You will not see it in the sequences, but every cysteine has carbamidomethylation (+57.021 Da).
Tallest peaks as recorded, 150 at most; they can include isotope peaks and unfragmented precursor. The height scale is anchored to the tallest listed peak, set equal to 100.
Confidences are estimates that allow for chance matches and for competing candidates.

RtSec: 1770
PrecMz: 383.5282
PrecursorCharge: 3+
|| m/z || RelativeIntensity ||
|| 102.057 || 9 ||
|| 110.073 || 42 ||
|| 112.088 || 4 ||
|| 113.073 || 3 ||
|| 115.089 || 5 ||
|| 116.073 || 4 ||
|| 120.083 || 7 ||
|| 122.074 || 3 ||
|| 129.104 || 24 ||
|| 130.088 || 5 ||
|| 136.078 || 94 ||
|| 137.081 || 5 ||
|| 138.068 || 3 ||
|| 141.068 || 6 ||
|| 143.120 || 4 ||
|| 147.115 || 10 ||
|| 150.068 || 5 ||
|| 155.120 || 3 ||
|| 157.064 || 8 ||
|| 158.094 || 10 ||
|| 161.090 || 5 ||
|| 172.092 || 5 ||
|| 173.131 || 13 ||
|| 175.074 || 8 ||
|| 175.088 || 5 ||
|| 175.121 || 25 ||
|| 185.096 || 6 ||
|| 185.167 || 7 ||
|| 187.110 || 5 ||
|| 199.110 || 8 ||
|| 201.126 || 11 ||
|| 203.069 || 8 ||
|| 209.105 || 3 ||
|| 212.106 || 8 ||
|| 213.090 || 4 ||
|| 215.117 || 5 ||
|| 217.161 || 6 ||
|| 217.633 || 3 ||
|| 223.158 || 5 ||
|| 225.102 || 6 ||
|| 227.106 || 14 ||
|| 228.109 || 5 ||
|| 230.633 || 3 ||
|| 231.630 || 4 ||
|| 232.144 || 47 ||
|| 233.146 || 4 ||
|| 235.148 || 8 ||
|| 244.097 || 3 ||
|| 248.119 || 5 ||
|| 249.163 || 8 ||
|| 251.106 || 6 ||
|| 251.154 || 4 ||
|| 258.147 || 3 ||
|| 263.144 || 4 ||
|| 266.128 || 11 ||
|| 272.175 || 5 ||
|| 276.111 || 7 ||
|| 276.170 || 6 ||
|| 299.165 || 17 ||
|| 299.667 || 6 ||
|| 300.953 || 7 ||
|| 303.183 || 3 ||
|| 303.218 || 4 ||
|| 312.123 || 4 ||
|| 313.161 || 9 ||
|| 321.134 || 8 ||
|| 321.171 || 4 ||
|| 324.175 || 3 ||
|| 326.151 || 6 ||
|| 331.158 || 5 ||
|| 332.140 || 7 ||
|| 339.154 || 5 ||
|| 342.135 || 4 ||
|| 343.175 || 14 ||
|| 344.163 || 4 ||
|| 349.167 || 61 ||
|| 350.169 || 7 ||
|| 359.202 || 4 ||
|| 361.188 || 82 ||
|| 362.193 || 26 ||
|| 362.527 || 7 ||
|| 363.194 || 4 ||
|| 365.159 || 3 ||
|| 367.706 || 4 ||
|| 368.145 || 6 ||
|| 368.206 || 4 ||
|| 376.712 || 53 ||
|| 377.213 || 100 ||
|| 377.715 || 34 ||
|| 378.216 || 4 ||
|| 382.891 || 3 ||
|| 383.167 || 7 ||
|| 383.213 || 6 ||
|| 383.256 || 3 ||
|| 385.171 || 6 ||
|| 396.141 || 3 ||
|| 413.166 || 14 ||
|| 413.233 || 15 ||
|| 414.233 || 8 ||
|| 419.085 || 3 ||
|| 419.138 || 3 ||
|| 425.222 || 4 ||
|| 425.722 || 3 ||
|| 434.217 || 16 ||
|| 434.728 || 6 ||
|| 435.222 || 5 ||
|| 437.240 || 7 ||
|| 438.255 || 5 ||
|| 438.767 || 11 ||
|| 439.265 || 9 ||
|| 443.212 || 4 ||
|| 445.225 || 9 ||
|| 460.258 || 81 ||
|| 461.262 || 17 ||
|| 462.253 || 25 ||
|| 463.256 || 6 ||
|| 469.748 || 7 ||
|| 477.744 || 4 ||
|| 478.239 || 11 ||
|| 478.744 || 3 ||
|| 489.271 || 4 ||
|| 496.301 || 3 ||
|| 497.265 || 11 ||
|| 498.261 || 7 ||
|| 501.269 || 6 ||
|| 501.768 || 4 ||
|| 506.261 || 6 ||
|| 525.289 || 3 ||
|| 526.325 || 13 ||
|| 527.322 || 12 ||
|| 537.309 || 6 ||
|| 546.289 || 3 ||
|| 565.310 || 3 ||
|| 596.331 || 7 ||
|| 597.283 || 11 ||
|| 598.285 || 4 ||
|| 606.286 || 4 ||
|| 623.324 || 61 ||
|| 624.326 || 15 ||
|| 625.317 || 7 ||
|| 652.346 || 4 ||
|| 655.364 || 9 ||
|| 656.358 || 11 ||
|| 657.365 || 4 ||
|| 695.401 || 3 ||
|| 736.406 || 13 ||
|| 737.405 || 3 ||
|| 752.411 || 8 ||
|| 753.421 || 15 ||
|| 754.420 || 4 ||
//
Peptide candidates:
#1 M[Oxidation]GAHIYVEGR, confident
Mods: oxidation on M1
Formula: C49H77N15O15S
Cleavages seen: 8 of 9
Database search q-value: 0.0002
Protein's organism: Brochothrix thermosphacta
Precursor neutral mass: 1147.563 Da
Assignments:
102.057 → imm E
110.073 → imm H
112.088 → imm R-NH3
136.078 → imm Y
137.081 → imm Y isotope
141.068 → b2-CH4SO
158.094 → y1-NH3
172.092 → y3-H2O++
175.121 → y1
212.106 → b3-CH4SO
215.117 → y2-NH3
230.633 → y4++
232.144 → y2
233.146 → y2 isotope
266.128 → internal GAH
343.175 → y3-H2O
344.163 → y3-NH3
349.167 → b4-CH4SO
350.169 → b4-CH4SO isotope
361.188 → y3
362.193 → parent-CH4SO+++
362.527 → parent-CH4SO+++ isotope
385.171 → a4
413.166 → b4
437.240 → y7++
460.258 → y4
461.262 → y4 isotope
462.253 → b5-CH4SO
463.256 → b5-CH4SO isotope
501.269 → y9++
501.768 → y9++ isotope
623.324 → y5
624.326 → y5 isotope
625.317 → b6-CH4SO
736.406 → y6
737.405 → y6 isotope

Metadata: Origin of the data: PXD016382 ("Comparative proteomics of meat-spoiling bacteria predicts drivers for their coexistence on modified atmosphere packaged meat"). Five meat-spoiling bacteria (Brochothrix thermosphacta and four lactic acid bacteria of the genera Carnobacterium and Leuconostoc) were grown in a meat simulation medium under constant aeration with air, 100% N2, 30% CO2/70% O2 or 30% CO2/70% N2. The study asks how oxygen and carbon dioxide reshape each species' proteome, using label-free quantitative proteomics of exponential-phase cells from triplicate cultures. Conditions of this sample: material: bacterial cells; medium: meat simulation medium; time: exponential growth phase. Protein digestion was performed with trypsin. The measurements used Q Exactive HF-X as the mass spectrometer and HCD for fragmentation.